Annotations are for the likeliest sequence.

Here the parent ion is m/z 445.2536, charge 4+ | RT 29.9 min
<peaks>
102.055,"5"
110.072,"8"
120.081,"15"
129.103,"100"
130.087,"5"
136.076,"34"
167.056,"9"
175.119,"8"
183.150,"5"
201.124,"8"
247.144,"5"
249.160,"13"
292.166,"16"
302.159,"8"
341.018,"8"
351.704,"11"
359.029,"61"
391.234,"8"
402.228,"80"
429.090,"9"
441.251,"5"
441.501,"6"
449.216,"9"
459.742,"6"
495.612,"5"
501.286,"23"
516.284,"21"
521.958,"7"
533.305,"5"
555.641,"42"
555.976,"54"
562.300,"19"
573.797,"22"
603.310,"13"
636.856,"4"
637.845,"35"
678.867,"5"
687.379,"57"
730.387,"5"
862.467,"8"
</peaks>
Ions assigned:
533.31	y5
402.23	y7 2+ +NR
459.74	y8 2+ +D
516.28	y9 2+ +L
573.80	y10 2+ +D
637.85	y11 2+ +K
687.38	y12 2+ +V
501.29	y13 3+ +K
555.64	y14 3+ +Y
102.06	y1-H2O
678.87	y12-NH3 2+
249.16	a2
201.12	internal-LS
292.17	internal-YK
391.23	internal-YKV
136.08	imm(Y)
555.98	y14 3+ 13C
Assignment: IYKVKDLDNRGLSRT
Confidence: firm, 99%
Competing matches: n/a
Chemical formula: C77H132N24O24; Mass error: +0.4 ppm; Cleavages seen: 9 of 14; Protein match: Dolichyl-diphosphooligosaccharide--protein glycosyltransferase subunit STT3A (STT3A, P46977); Protein positions: 691-705; Organism: Homo sapiens; Observed mass: 1776.985 Da

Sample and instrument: The sample comes from Homo sapiens. K562 nuclei, UV-crosslinked (0.4 J/cm2) or not; serial poly(A) capture, RNase digestion; trypsin; direct injection or SAX pH fractions (or SCX for nuclear/cytoplasmic proteomes); nanoLC C18 180 min, Q Exactive Plus, DDA top12. The sample: strain: K562; material: nuclear fraction; extract: total protein; method: nanoLC-MS/MS Q Exactive Plus, data-dependent; fraction: unfractionated. Fragmented using HCD.